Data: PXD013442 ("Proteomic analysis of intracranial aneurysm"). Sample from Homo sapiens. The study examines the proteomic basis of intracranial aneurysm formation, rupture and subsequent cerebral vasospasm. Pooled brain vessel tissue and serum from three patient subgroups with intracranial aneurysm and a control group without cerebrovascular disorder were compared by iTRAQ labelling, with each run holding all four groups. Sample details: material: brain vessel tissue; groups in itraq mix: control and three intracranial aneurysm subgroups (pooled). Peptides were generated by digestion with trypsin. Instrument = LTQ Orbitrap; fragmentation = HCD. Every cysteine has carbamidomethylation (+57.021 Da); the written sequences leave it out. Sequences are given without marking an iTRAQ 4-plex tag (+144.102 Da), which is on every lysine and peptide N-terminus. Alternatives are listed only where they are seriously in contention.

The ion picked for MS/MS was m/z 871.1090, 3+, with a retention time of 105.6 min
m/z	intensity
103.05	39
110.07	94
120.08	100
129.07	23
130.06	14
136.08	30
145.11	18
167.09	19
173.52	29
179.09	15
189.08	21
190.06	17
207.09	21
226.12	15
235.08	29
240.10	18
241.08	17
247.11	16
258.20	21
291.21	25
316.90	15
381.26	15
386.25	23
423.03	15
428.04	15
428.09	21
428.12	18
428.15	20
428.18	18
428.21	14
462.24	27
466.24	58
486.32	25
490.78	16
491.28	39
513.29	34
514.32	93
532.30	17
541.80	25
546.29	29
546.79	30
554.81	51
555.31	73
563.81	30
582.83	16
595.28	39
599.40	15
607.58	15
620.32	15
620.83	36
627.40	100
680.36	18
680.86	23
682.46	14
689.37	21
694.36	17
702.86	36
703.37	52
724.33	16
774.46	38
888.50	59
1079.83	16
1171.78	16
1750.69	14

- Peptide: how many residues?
  Residues: 19.

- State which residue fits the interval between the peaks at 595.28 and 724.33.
  The spacing comes out at 129.05. That corresponds to glutamate (E), residue mass 129.04.

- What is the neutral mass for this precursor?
  2610.305 Da, i.e. (m/z − 1.00728) × 3.

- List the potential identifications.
  - LQQLFNHTMFILEQEEYQR	secure, 99%

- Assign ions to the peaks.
  110.07  imm. H
120.08  imm. F
136.08  imm. Y
258.20  b1
386.25  b2
466.24  y3
486.32  a3
513.29  b7++
514.32  b3
554.81  b8-H2O++
555.31  b8-NH3++
563.81  b8++
595.28  y4
599.40  a4
620.32  b9-H2O++
620.83  b9-NH3++
627.40  b4
694.36  b10-NH3++
702.86  b10++
703.37  b10++ isotope
724.33  y5
774.46  b5
888.50  b6

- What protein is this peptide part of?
  Myosin-10 (MYH10, P35580), residues 483 to 501; number of other genes with the same peptide: 2.

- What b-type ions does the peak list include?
  b1, b2, b3, b4, b5, b6, b7, b8 and b10.

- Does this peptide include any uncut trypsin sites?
  It has none.